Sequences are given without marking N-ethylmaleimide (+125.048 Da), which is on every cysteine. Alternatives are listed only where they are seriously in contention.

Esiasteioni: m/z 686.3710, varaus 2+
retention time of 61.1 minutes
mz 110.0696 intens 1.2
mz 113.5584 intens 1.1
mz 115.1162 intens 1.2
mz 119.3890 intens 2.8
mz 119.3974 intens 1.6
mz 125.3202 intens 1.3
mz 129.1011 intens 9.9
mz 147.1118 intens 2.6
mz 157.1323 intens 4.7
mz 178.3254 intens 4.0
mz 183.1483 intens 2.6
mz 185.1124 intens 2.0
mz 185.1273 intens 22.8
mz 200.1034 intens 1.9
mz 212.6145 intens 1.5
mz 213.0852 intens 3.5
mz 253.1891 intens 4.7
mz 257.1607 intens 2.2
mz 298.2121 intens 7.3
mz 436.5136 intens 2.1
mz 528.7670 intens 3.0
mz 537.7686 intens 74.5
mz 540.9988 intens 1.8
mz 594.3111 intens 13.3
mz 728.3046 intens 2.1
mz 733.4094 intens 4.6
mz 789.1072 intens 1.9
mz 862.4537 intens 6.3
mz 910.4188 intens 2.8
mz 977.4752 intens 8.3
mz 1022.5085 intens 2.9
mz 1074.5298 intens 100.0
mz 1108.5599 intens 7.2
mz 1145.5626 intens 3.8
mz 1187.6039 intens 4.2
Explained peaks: [(129.1011, "y1-H2O+"), (147.1118, "y1+"), (157.1323, "a2+"), (185.1273, "b2+"), (213.0852, "internal PD"), (298.2121, "b3+"), (528.7670, "y10-H2O++"), (537.7686, "y10++"), (594.3111, "y11++"), (733.4094, "y7+"), (862.4537, "y8+"), (977.4752, "y9+"), (1074.5298, "y10+"), (1187.6039, "y11+")]
Candidates:
* LAIPDEGSEISIK 99%
Error: -1.4 ppm
Source protein: Ubiquitin-like domain-containing protein (FGENESH: predicted gene_17.10, A0A0K3CVG8)
Residues: 36-48
Protein's organism: Rhodotorula toruloides
Order taken from the database: L1-A2, G7-I12

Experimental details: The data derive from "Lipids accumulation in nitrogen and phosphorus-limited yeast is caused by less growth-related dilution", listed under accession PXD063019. Organisms in this study: Yarrowia lipolytica and Rhodotorula toruloides. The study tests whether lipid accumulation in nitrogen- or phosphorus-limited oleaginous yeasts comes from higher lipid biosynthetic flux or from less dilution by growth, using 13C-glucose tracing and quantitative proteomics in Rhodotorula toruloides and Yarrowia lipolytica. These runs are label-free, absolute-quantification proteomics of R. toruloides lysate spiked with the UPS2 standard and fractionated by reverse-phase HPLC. Experimental condition: strain: IFO0880; material: cells; method: label-free data-dependent acquisition, Orbitrap Fusion Lumos. Enzyme: trypsin. The peptide ions were fragmented by HCD.